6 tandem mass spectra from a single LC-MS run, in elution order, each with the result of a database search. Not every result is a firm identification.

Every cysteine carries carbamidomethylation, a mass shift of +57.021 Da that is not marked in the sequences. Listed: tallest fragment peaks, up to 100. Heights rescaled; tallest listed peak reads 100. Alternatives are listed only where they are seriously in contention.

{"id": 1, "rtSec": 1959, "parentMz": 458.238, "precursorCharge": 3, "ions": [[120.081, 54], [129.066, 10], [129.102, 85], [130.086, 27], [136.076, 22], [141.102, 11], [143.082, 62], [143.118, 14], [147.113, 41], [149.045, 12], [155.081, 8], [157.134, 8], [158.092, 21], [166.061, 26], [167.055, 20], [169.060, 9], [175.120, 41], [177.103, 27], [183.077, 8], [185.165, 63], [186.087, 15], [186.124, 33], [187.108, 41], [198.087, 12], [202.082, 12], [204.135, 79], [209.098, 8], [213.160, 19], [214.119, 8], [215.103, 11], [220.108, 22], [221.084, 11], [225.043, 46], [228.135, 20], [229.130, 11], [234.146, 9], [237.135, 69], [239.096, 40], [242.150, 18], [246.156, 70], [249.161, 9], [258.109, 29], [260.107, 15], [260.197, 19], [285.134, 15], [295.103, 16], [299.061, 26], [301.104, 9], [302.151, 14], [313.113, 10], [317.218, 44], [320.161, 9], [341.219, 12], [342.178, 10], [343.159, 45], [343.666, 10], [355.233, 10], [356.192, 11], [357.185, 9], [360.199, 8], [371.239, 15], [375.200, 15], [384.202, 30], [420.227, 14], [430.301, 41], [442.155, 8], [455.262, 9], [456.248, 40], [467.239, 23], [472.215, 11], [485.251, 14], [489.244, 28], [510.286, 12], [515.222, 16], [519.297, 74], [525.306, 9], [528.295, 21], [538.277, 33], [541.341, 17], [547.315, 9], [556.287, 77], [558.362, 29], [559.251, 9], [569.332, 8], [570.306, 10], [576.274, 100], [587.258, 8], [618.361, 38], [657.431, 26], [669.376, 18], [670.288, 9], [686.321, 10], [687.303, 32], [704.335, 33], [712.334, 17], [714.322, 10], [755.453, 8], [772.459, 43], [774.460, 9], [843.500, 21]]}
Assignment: VHFTAIQSNEAR, near certain
Share of listed intensity explained: 32% | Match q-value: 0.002
What each peak is: {"576.274": "y5", "556.287": "b5", "246.156": "y2", "237.135": "b2", "120.081": "Imm-F", "175.120": "y1", "538.277": "b5-18", "704.335": "y6", "687.303": "y6-17", "384.202": "b3", "489.244": "y4", "467.239": "b4-18", "528.295": "a5", "158.092": "y1-17", "669.376": "b6", "375.200": "y3", "302.151": "internal FTA-18", "485.251": "b4", "229.130": "y2-17", "472.215": "y4-17", "686.321": "y6-18", "343.666": "y6-18^2+", "320.161": "internal FTA", "357.185": "y3-18", "559.251": "y5-17"}

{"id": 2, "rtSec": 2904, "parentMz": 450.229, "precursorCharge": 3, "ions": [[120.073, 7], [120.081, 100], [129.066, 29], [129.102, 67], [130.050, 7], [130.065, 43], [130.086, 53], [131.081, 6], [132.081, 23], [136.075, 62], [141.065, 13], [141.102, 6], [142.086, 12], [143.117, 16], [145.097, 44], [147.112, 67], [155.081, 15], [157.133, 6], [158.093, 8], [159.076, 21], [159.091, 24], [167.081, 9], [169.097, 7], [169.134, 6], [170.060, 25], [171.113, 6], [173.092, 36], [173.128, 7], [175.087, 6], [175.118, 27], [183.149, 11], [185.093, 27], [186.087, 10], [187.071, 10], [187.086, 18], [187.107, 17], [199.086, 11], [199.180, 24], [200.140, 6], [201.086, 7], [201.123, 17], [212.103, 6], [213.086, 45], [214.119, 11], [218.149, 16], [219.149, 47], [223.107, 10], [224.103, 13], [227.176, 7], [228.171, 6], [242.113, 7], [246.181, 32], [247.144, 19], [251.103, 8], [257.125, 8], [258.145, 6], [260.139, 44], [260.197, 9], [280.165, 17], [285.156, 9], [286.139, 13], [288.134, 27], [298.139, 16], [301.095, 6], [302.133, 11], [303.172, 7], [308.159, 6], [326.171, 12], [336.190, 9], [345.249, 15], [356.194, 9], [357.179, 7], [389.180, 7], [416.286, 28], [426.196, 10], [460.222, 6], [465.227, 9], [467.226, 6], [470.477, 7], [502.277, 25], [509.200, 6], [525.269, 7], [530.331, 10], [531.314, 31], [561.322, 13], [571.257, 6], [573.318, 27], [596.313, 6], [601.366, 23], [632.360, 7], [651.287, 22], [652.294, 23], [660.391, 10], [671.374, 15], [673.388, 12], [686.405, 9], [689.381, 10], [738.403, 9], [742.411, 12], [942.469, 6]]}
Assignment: TWTAEAGTN[Deamidated]AVVK, near certain
Share of listed intensity explained: 28% | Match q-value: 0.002
What each peak is: {"129.102": "y1-18", "147.112": "y1", "130.086": "y1-17", "260.139": "a2", "246.181": "y2", "531.314": "y5", "416.286": "y4", "288.134": "b2", "159.091": "Imm-W", "345.249": "y3", "671.374": "y7-18", "286.139": "internal N[Deamidated]AV", "742.411": "y8-18", "302.133": "internal TAE", "689.381": "y7", "336.190": "y7-18^2+", "173.128": "y3^2+", "632.360": "y6", "389.180": "b3", "228.171": "y2-18", "460.222": "b4"}

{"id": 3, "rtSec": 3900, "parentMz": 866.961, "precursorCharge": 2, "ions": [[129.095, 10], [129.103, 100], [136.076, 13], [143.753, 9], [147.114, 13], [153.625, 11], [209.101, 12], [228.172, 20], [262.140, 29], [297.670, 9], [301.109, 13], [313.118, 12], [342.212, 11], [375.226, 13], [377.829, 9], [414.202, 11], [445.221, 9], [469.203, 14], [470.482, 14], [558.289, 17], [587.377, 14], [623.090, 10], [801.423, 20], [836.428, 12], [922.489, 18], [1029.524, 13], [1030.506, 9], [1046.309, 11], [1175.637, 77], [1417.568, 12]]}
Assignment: VKNSEPGVGYDVLLDK, likely
What each peak is: {"129.103": "y1-18", "1175.637": "y11", "262.140": "y2", "228.172": "b2", "922.489": "y8", "558.289": "b5", "587.377": "y5", "136.076": "Imm-Y", "375.226": "y3", "147.114": "y1", "342.212": "b3"}

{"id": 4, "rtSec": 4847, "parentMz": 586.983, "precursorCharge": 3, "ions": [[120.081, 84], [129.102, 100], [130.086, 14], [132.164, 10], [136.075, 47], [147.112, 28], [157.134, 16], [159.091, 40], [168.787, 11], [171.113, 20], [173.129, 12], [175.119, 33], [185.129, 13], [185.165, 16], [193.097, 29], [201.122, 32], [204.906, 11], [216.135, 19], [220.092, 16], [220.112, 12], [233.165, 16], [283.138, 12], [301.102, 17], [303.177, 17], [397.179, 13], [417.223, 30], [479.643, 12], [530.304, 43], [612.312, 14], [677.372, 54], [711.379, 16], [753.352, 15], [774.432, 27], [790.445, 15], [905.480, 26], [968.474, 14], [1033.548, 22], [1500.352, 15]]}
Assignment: SKPANNLQDIFLNGAR at M+1, near certain
Share of listed intensity explained: 41% | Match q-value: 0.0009
What each peak is: {"120.081": "Imm-F", "677.372": "y6", "530.304": "y5", "175.119": "y1", "417.223": "y4", "905.480": "y8", "1033.548": "y9", "216.135": "b2", "303.177": "y3", "790.445": "y7", "968.474": "b9", "612.312": "b6", "283.138": "internal PAN"}

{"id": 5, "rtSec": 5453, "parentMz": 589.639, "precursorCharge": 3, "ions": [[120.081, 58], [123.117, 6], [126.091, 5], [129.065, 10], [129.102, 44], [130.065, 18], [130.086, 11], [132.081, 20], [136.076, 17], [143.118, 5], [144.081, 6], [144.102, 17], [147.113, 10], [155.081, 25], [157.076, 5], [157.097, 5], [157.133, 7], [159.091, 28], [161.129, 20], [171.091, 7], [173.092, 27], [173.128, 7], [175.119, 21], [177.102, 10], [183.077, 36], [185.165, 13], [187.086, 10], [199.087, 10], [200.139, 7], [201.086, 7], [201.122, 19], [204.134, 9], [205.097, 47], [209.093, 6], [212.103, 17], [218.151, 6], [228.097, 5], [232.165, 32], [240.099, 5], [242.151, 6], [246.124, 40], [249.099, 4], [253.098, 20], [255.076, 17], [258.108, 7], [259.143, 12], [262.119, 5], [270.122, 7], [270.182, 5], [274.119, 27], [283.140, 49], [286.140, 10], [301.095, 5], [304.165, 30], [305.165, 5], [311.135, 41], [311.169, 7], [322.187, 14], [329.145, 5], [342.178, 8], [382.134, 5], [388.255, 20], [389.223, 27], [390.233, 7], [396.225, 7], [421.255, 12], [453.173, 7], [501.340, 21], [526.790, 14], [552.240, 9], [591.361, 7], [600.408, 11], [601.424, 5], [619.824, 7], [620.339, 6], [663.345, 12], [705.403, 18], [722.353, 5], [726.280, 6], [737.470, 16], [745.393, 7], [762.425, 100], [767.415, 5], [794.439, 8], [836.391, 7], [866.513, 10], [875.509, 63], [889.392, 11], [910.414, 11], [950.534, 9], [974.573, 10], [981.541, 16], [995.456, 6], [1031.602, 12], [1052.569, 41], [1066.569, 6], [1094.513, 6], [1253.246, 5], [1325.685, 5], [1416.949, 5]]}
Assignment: not identified

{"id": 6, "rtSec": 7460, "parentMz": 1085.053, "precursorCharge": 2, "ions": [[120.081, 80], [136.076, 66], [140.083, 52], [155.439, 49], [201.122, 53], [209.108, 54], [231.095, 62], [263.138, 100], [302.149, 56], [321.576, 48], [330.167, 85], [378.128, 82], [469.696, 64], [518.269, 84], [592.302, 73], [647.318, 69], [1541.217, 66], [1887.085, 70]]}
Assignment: YVTEVIAEEVQFLEWGQK at M+1, toss-up
What each peak is: {"263.138": "b2", "330.167": "internal VTE", "518.269": "y4", "120.081": "Imm-F", "592.302": "b5", "647.318": "y5", "136.076": "Imm-Y"}

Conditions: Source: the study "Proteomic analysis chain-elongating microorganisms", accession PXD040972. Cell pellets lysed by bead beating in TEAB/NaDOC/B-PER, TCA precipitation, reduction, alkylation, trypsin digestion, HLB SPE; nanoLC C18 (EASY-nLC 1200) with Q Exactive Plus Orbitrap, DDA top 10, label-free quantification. Sample details: organism: Clostridium kluyveri-dominated enrichment culture; material: cell pellet; medium: mineral medium. Proteins were proteolysed with trypsin. Frag. method: HCD.